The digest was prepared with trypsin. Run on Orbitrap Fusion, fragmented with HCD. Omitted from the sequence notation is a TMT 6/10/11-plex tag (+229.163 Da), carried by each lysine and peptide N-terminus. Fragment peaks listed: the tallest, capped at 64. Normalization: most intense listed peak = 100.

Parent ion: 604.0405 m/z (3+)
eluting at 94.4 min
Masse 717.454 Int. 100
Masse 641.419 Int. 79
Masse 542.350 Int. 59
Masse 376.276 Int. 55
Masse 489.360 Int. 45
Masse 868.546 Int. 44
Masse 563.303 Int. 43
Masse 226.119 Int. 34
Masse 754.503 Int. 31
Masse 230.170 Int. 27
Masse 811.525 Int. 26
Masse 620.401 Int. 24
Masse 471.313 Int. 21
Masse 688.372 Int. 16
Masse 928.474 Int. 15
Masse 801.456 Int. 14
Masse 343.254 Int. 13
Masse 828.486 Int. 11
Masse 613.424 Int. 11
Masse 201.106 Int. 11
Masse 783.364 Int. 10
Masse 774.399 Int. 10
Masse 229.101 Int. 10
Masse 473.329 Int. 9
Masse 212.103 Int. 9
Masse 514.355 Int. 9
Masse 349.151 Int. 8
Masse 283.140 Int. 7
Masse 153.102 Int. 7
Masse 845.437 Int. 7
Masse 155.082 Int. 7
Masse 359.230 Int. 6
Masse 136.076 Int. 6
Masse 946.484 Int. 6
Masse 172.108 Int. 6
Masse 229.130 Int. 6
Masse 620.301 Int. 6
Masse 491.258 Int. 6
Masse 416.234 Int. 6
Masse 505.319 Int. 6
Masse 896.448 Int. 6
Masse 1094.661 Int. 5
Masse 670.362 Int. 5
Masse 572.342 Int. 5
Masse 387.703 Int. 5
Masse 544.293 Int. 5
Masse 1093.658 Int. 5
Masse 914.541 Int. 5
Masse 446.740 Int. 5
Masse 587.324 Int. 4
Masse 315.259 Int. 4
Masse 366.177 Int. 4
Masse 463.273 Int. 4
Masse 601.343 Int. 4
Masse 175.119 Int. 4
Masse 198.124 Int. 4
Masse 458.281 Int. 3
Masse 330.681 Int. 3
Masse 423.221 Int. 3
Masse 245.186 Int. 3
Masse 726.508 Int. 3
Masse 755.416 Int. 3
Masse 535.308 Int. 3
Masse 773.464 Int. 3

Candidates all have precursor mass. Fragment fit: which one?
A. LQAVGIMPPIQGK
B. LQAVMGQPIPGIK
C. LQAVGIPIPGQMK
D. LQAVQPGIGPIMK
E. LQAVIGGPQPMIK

LQAVIGGPQPMIK, choice E. Matched fragment ions of the b and y series: 7 for A, 7 for B, 6 for C, 9 for D and 14 for E.

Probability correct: 99%
Annotation:
y4 717.454
b4 641.419
b3 542.350
y1 376.276
y2 489.360
b7 868.546
internal PQ 226.119
b5 754.503
tag ion 230.170
b6 811.525
y3 620.401
b2 471.313
b1 343.254
y5-NH3 828.486
a4 613.424
internal PM-CO 201.106
internal PM 229.101
internal GGP 212.103
a3 514.355
internal GPQ 283.140
internal GP 155.082
y4++ 359.230
b9 iso1 1094.661
b9 1093.658
a1 315.259
y6-NH3++ 463.273
internal PQ-CO 198.124
y2++ 245.186
a5 726.508